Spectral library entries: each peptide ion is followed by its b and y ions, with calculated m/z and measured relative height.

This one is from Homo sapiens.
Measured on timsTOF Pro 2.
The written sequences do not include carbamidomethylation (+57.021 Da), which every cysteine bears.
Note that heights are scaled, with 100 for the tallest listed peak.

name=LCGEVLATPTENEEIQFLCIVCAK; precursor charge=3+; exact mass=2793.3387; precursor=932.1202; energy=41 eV
Mass	Int. [%]	Ion
274.122	13.9	b2
331.143	54.2	b3
378.181	45.8	y3
477.249	31.9	y4
559.254	18.1	b5
590.333	100.0	y5
750.364	30.6	y6
844.423	13.9	b8
863.448	18.1	y7
975.969	30.6	y16++
1026.492	36.1	y17++
1509.744	29.2	y12

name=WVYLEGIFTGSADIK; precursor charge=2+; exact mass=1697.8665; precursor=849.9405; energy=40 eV
Mass	Int. [%]	Ion
260.197	43.1	y2
286.155	100.0	b2
375.224	20.2	y3
446.261	38.5	y4
449.218	40.4	b3
533.293	31.2	y5
562.302	33.9	b4
590.314	23.9	y6
691.345	48.6	b5
691.362	90.8	y7
748.366	22.0	b6
838.430	69.7	y8
861.451	64.2	b7
951.515	25.7	y9
1008.519	40.4	b8
1008.536	71.6	y10
1137.579	22.9	y11
1250.663	37.6	y12
1413.726	45.9	y13
1439.684	22.9	b13

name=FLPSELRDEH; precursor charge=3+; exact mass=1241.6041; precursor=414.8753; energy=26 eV
Mass	Int. [%]	Ion
285.119	91.9	y2
443.207	16.1	y7++
491.733	85.5	y8++
556.247	80.7	y4
669.331	85.5	y5
798.374	45.2	y6
885.406	100.0	y7